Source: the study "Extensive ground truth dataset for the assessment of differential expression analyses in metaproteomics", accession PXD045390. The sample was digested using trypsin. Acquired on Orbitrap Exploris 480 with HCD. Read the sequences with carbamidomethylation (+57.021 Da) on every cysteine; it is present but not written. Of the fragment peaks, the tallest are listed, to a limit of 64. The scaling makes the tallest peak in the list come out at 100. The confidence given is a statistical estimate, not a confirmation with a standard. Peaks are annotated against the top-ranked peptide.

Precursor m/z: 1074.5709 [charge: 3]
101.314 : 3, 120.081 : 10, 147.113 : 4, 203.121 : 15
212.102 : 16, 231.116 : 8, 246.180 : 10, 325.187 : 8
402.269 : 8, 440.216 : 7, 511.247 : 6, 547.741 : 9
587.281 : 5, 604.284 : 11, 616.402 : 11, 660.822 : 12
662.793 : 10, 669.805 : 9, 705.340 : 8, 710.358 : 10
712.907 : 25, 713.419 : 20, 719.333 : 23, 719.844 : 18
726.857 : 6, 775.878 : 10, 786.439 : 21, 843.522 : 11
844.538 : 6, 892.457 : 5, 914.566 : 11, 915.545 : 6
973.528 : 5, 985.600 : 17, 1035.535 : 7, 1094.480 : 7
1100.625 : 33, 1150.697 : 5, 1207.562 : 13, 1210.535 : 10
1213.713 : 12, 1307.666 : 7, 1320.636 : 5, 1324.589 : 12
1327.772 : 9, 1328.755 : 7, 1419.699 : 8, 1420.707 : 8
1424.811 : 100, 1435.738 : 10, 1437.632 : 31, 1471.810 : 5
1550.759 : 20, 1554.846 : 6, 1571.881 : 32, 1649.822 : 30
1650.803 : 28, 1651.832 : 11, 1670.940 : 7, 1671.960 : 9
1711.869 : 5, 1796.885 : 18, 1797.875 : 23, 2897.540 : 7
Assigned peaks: 147.113 y(1), 246.180 y(2), 402.269 y(4), 616.402 y(6), 843.522 y(8), 914.566 y(9), 985.600 y(10), 1100.625 y(11), 1213.713 y(12), 1327.772 y(13), 1424.811 y(14), 712.907 y(14)^2+, 1571.881 y(15), 786.439 y(15)^2+, 1670.940 y(16), 231.116 b(2), 1210.535 b(11), 1324.589 b(12), 662.793 b(12)^2+, 719.333 b(13)^2+, 1550.759 b(14), 775.878 b(14)^2+, 1649.822 b(15), 1796.885 b(16), 1554.846 y(15)-NH3, 203.121 a(2), 212.102 internal PN, 325.187 internal PNL, 440.216 internal PNLD, 511.247 internal PNLDA, 120.081 immonium F, 1797.875 b(16) isotope
Rank 1: VMPDTTLHDEANLLVFPNLDAANITLGVVK isolated at M+1 (prob. 90%)
Formula: C144H234N36O45S
Calculated mass: 3219.6850 Da
Intensity explained: 64%
Measured neutral mass: 3220.691 Da (M+1 peak)